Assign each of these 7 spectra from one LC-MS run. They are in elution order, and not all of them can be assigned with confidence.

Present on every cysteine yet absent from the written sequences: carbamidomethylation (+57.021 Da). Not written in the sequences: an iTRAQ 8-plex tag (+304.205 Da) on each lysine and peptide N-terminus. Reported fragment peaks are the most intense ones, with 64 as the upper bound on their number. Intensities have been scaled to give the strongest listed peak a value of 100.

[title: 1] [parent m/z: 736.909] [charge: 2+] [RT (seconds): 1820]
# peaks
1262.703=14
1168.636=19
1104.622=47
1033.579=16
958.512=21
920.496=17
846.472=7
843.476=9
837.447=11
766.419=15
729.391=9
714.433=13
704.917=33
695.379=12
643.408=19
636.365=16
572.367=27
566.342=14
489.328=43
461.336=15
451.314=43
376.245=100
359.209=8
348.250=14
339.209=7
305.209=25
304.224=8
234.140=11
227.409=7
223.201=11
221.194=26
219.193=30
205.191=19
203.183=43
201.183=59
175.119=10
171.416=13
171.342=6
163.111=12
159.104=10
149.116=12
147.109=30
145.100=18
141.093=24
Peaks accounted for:
451.31,y1
566.34,y2
695.38,y3
766.42,y4
837.45,y5
376.25,b1
489.33,b2
636.37,b3
920.50,y6-CH4SO
1033.58,y7-CH4SO
572.37,b3-CH4SO
714.43,b5-CH4SO
843.48,b6-CH4SO
348.25,a1
461.34,a2
305.21,tag ion
Assignment: ALM[+15.9949]AAEDK [almost certain, 99%]
Formula: C49[13C]14H109N15[15N]2O20S
Species: Capra hircus
Residues the ladder does not order: none

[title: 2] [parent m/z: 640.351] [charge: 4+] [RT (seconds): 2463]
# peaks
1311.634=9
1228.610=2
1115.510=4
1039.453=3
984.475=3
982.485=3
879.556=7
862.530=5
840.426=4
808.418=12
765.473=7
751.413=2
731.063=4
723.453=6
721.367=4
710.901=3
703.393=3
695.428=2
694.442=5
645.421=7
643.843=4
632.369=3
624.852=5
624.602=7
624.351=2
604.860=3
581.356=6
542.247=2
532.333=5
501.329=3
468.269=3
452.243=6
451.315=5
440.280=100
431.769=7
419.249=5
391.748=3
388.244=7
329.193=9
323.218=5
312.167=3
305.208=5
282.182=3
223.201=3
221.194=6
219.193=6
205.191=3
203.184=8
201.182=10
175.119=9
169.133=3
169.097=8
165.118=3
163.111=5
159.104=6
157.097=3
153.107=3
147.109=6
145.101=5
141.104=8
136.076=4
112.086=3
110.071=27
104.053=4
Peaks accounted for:
175.12,y1
329.19,y3
391.75,y7^2
879.56,y8
440.28,y8^2
604.86,y11^2
710.90,y13^2
452.24,b1
982.49,b6
840.43,b12^2
312.17,y3-NH3
468.27,y4-NH3
581.36,y5-NH3
694.44,y6-NH3
765.47,y7-NH3
862.53,y8-NH3
431.77,y8-NH3^2
624.35,precursor-CH4SO^4
169.10,internal PA
282.18,internal PAL
542.25,internal PDTLD
104.05,immonium M
112.09,immonium R-NH3
Assignment: M[+15.9949]IMATNRPDTLDPALLRPGR [more likely than not, 80%]; alternatively MIM[+15.9949]ATNRPDTLDPALLRPGR [less likely, 10%]
Localization is not certain.
Species: Capra hircus

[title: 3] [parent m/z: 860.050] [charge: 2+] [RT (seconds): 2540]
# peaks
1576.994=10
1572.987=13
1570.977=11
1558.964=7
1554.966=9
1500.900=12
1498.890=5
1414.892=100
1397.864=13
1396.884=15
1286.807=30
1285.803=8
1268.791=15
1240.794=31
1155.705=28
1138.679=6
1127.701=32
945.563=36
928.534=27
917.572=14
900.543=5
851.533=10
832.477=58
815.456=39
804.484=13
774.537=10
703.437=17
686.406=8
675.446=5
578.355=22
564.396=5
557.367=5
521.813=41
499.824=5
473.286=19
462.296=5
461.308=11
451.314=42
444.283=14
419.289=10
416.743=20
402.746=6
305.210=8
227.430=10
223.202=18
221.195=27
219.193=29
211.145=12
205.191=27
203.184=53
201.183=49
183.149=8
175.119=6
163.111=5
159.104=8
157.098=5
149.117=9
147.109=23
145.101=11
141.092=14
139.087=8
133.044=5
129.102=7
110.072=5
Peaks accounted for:
451.31,y1
564.40,y2
774.54,y4
461.31,b1
703.44,b3
832.48,b4
416.74,b4^2
945.56,b5
473.29,b5^2
521.81,b6^2
1155.71,b7
578.36,b7^2
1268.79,b8
499.82,y6-H2O^2
1127.70,y7-H2O
1240.79,y8-H2O
557.37,b2-NH3
686.41,b3-NH3
815.46,b4-NH3
928.53,b5-NH3
1138.68,b7-NH3
675.45,a3
804.48,a4
917.57,a5
851.53,precursor-NH3^2
183.15,internal IP-CO
211.15,internal IP
305.21,tag ion
Assignment: RLEEIPLIK [almost certain, 99%]
Formula: C65[13C]14H139N19[15N]2O20
Species: Capra hircus
Residues the ladder does not order: L2-E3

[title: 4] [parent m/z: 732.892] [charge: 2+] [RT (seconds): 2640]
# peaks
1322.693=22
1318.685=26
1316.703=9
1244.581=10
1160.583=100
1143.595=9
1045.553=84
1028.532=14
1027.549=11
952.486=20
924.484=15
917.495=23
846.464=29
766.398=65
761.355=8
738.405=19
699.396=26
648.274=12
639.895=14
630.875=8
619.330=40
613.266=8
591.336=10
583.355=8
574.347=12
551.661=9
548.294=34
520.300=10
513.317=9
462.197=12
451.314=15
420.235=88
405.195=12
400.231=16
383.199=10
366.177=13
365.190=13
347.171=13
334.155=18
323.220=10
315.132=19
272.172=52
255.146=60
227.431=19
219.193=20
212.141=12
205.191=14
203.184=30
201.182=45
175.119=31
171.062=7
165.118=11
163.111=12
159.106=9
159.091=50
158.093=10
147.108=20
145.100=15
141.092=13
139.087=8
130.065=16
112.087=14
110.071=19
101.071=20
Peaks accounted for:
175.12,y1
272.17,y2
400.23,y3
513.32,y4
699.40,y5
846.46,y6
917.50,y7
1045.55,y8
420.24,b1
548.29,b2
619.33,b3
766.40,b4
952.49,b5
158.09,y1-NH3
255.15,y2-NH3
383.20,y3-NH3
1028.53,y8-NH3
520.30,a2
591.34,a3
738.41,a4
924.48,a5
334.16,internal FW
347.17,internal QAF
405.20,internal AFW
101.07,immonium Q
112.09,immonium R-NH3
159.09,immonium W
Assignment: DQAFWLQPR [almost certain, 99%]
Formula: C61[13C]7H101N18[15N]O17
Species: Capra hircus
Residues the ladder does not order: none

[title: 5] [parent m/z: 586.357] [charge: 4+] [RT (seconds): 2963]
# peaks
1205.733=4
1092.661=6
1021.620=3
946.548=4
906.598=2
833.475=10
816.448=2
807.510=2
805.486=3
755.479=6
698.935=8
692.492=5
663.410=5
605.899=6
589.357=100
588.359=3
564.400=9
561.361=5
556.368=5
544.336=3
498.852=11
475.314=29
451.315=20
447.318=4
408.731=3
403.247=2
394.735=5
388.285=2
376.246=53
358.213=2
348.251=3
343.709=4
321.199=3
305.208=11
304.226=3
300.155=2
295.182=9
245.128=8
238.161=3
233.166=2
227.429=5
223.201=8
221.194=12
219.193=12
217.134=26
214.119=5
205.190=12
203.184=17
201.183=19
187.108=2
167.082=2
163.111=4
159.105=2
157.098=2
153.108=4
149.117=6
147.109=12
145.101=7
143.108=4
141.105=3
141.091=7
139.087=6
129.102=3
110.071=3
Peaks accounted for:
451.32,y1
564.40,y2
498.85,y3^2
556.37,y4^2
605.90,y5^2
663.41,y6^2
698.94,y7^2
755.48,y8^2
376.25,b1
475.31,b2
589.36,b3
833.48,b5
946.55,b6
816.45,b5-NH3
348.25,a1
447.32,a2
561.36,a3
805.49,a5
214.12,internal VN
217.13,internal PF-CO
245.13,internal PF
300.16,internal LAD
358.21,internal PFL
305.21,tag ion
Assignment: AVNPFLADVDKLK [almost certain, 99%]
Formula: C87[13C]21H180N25[15N]3O28
Species: Capra hircus
Residues the ladder does not order: P4-F5

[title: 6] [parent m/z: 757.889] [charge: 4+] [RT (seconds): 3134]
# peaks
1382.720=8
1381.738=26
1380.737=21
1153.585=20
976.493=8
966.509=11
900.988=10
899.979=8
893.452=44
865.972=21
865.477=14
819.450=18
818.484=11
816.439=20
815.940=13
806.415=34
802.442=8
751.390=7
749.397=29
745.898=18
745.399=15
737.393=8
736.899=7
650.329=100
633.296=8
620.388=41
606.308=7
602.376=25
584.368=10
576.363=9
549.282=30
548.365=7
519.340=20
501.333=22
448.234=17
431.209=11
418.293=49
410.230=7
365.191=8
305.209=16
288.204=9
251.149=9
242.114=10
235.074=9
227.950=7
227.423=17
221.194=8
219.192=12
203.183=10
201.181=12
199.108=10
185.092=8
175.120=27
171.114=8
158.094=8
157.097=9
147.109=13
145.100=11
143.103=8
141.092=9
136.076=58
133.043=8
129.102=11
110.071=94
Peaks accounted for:
175.12,y1
288.20,y2
448.23,y3
549.28,y4
650.33,y5
749.40,y6
806.42,y7
893.45,y8
418.29,b1
519.34,b2
620.39,b3
818.48,b5
1153.59,b8
1380.74,b10
815.94,b12^2
865.48,b13^2
158.09,y1-NH3
431.21,y3-NH3
633.30,y5-NH3
976.49,y9-CH4SO
501.33,b2-H2O
602.38,b3-H2O
899.98,b14-H2O^2
129.10,internal GV-CO
157.10,internal GV
171.11,internal TP-CO
199.11,internal TP
235.07,internal M[+15.9949]S
251.15,internal HL
365.19,internal LNH
110.07,immonium H
133.04,immonium C(cam)
136.08,immonium Y
816.44,b12^2 M+1
865.97,b13^2 M+1
1381.74,b10 M+1
Assignment: LTTPTYGDLNHLVSATM[+15.9949]SGVTTCLR [almost certain, 99%]
Formula: C122[13C]7H214N35[15N]O43S2
Residues the ladder does not order: P4-T5, Y6-D8, L9-N10, H11-L12, S14-M17

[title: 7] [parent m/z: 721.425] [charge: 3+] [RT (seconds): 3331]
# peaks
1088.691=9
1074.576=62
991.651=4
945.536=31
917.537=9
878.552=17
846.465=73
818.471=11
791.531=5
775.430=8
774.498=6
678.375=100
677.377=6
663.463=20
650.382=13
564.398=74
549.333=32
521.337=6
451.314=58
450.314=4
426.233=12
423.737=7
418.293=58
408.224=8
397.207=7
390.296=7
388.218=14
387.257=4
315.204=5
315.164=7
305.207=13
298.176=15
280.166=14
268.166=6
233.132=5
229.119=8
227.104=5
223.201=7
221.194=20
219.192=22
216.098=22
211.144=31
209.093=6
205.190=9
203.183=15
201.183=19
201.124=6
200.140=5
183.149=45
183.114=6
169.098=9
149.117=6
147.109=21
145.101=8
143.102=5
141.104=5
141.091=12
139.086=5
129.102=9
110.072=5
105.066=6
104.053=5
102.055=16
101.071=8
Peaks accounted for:
451.31,y1
564.40,y2
663.46,y3
791.53,y4
878.55,y5
991.65,y6
1088.69,y7
418.29,b1
549.33,b2
678.38,b3
775.43,b4
846.47,b5
945.54,b6
1074.58,b7
774.50,y4-NH3
390.30,a1
521.34,a2
650.38,a3
818.47,a5
917.54,a6
169.10,internal PA
183.11,internal LS-H2O
183.15,internal PL-CO
201.12,internal LS
211.14,internal PL
216.10,internal SQ
229.12,internal VE
268.17,internal PAV
280.17,internal PLS-H2O
298.18,internal PLS
315.16,internal SQV
397.21,internal EPAV
426.23,internal PLSQ
101.07,immonium Q
102.06,immonium E
104.05,immonium M
Assignment: LMEPAVEPLSQVLK [almost certain, 99%]
Formula: C84[13C]14H168N22[15N]2O27S
Residues the ladder does not order: none

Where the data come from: Sampled organism(s): Capra hircus. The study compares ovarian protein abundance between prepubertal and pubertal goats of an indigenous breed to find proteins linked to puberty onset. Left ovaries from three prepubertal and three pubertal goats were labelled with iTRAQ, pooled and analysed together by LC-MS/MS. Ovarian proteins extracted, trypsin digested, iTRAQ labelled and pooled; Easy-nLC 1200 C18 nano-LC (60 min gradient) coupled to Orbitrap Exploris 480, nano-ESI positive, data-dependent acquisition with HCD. Sample conditions: strain: Anhui white goat; material: ovary; itraq mix: prepubertal and pubertal ovaries. Digestion was done with trypsin.